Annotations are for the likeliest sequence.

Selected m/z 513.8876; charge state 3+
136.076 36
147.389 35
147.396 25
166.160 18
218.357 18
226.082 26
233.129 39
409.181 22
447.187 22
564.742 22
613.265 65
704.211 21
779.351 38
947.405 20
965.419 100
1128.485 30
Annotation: y6 at 779.351, y8 at 965.419, y9 at 1128.485, y9++ at 564.742, y10++ at 613.265, y10+++ at 409.181, y8-H2O at 947.405, b2-H2O at 226.082, internal PYGE at 447.187, imm(Y) at 136.076
Best candidate: ENAPYGEYGGW(+31.99)HK (prob. 35%); or anything else (prob. 65%)

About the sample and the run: The study covers Spodoptera frugiperda and Trichoplusia ni. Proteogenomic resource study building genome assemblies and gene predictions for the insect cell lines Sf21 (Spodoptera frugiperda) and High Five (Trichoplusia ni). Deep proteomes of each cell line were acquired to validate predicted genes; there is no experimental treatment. Conditions of this sample: strain: High Five; material: cells; extract: tryptic peptides, high pH reversed-phase prefractionated; method: MaxQuant Andromeda peak list, HCD FTMS. Protease: trypsin. Processing: isotope clusters collapsed and converted to charge 1; other peaks left as measured.